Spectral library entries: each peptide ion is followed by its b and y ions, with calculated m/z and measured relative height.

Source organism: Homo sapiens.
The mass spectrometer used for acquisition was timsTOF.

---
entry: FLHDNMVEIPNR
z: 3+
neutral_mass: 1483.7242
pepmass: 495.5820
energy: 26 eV
peak_mz: [289.162,386.215,499.299,513.246,544.264,627.289,628.341,669.335,727.410,758.329,857.397,972.493,986.440]
int: [431,1000,541,411,815,911,774,370,404,788,397,363,794]
annotation: ["y2","y3","y4","b4","y9^2+","b5","y5","y11^2+","y6","b6","b7","y8","b8"]

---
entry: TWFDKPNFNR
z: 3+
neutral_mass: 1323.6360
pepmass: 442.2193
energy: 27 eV
peak_mz: [288.134,324.167,388.214,436.230,445.728,519.262,550.273,612.301,647.326,775.377,775.421,890.448]
int: [272,410,397,239,275,303,324,263,1000,205,229,217]
annotation: ["b2","y5^2+","y6^2+","y3","y7^2+","y8^2+","y4","y9^2+","y5","b6","y6","y7"]

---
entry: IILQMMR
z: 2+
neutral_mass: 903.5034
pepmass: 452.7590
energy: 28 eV
peak_mz: [306.159,437.200,468.318,565.258,678.343,791.427]
int: [188,403,861,1000,333,403]
annotation: ["y2","y3","b4","y4","y5","y6"]

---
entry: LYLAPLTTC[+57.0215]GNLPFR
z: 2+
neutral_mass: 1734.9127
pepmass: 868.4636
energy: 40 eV
peak_mz: [277.155,390.239,419.240,461.276,532.324,558.329,646.367,671.413,703.389,772.460,863.419,964.467,1033.539,1065.515,1090.560,1178.599,1204.603,1275.651,1346.688,1459.773]
int: [329,1000,214,411,269,278,224,181,199,208,227,287,332,169,175,160,118,299,127,142]
annotation: ["b2","b3","y3","b4","y4","b5","y5","b6","y6","b7","y7","y8","b9","y9","b10","y10","b11","y11","y12","y13"]

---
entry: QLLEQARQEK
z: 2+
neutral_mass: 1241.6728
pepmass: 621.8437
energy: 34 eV
peak_mz: [276.155,484.277,560.315,612.335,631.352,683.372,759.411,1096.575]
int: [712,490,830,146,1000,467,354,354]
annotation: ["y2","b4","y4","b5","y5","b6","y6","b9"]

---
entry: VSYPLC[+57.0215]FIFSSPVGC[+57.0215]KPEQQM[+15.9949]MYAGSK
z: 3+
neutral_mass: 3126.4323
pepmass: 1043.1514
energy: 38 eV
peak_mz: [350.171,362.203,447.224,525.267,560.308,707.329,720.339,803.343,815.855,867.407,913.915,957.431,980.491,1000.947,1059.460,1074.482,1099.026,1127.559,1131.024,1204.558,1214.591,1284.573,1285.555,1341.115,1383.625,1389.642,1413.650,1471.173,1497.745,1514.689]
int: [551,158,385,243,304,328,575,283,296,304,223,397,219,247,117,397,308,142,583,316,134,328,142,437,279,1000,219,425,109,194]
annotation: ["b3","y4","b4","y5","b5","y12^2+","b6","y7","y14^2+","b7","y16^2+","y17^2+","b8","y18^2+","y9","y19^2+","b19^2+","b9","y20^2+","y21^2+","b10","y22^2+","y11","y23^2+","b23^2+","y24^2+","y12","y25^2+","b13","y26^2+"]

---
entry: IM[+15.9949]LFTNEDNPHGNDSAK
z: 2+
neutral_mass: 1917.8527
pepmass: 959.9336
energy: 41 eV
peak_mz: [305.182,374.211,521.279,591.273,825.385,1297.540,1658.740]
int: [1000,523,674,314,896,546,407]
annotation: ["y3","b3","b4","y6","y8","y12","y15"]

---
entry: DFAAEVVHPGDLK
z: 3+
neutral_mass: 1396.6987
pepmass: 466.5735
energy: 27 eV
peak_mz: [260.197,263.103,405.177,529.298,532.790,568.309,666.357,765.425,864.494,993.536]
int: [1000,625,854,326,847,361,361,715,562,597]
annotation: ["y2","b2","b4","y5","y10^2+","y11^2+","y6","y7","y8","y9"]

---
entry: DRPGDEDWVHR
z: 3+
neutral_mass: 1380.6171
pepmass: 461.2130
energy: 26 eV
peak_mz: [272.135,299.166,312.178,356.680,411.246,426.210,478.715,486.196,535.731,541.237,555.752,597.326,670.279,712.353,785.306,841.395,956.422,971.385,1070.454]
int: [642,162,457,1000,619,434,798,676,312,1000,382,515,376,306,578,243,220,376,376]
annotation: ["b2","y4^2+","y2","y5^2+","y3","b4","y7^2+","b8^2+","b9^2+","b5","y9^2+","y4","b6","y5","b7","y6","y7","b8","b9"]

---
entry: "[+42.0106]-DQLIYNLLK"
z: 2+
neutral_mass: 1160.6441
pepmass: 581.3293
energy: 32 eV
peak_mz: [260.197,286.103,373.281,399.187,487.324,512.271,650.387,763.471,876.555,902.462,1004.614]
int: [272,615,235,239,474,257,1000,584,569,248,128]
annotation: ["y2","b2","y3","b3","y4","b4","y5","y6","y7","b7","y8"]